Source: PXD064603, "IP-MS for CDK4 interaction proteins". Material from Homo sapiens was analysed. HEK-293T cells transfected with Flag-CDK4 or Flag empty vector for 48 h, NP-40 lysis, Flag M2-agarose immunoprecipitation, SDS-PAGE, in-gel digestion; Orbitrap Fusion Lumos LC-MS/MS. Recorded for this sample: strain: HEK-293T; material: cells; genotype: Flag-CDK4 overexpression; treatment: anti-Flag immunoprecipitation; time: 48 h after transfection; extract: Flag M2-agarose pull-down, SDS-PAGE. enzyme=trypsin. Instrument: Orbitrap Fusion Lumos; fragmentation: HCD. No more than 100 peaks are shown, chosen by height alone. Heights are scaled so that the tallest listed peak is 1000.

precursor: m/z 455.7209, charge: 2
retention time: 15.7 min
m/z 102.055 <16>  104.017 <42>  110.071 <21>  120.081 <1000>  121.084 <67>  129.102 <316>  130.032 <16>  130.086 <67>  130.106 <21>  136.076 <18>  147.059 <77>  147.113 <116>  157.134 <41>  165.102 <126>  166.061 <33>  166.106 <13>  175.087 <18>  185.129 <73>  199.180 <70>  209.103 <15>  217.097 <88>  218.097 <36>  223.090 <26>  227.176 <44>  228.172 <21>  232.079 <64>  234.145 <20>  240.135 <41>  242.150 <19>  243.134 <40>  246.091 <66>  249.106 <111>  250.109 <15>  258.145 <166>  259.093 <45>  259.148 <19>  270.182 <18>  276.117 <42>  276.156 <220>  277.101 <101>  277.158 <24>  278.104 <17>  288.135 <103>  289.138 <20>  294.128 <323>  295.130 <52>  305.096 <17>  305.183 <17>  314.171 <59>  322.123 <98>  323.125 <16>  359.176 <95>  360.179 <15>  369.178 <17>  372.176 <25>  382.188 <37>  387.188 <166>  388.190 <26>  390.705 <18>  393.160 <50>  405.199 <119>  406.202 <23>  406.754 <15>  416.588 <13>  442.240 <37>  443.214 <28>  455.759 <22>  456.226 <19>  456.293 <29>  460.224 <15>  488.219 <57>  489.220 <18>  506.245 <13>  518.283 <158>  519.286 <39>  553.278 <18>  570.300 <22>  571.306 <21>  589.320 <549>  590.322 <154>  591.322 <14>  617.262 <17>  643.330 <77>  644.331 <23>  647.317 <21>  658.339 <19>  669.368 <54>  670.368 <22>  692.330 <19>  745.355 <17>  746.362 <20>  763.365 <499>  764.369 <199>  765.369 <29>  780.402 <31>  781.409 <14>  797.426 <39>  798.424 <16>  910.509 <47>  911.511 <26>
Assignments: 102.06 imm. E, 120.08 imm. F, 121.08 imm. F isotope, 129.10 y1-H2O, 130.09 y1-NH3, 130.11 y1-H2O isotope, 147.11 y1, 157.13 AL-CO internal, 185.13 AL internal, 218.10 C[Propionamide]A-CO internal, 243.13 LE internal, 246.09 C[Propionamide]A internal, 258.15 y2-H2O, 259.09 EE internal, 259.15 y2-H2O isotope, 276.16 y2, 277.16 y2 isotope, 294.13 a2, 295.13 a2 isotope, 314.17 ALE internal, 322.12 b2, 323.13 b2 isotope, 359.18 C[Propionamide]AL internal, 360.18 C[Propionamide]AL internal isotope, 372.18 LEE internal, 382.19 y6^2, 387.19 y3-H2O, 388.19 y3-H2O isotope, 393.16 b3, 405.20 y3, 406.20 y3 isotope, 443.21 ALEE internal, 488.22 C[Propionamide]ALE internal, 489.22 C[Propionamide]ALE internal isotope, 506.25 b4, 518.28 y4, 519.29 y4 isotope, 589.32 y5, 590.32 y5 isotope, 591.32 y5 2nd isotope, 745.36 y6-H2O, 763.37 y6, 764.37 y6 isotope, 765.37 y6 2nd isotope
Candidates, best first:
  FC[Propionamide]ALEEK [90%]
Bonds covered: 6 of 6
Source protein: Kinesin-like protein KIF11 (KIF11, P52732)
Location: 733-739
Stretches of unproven order: none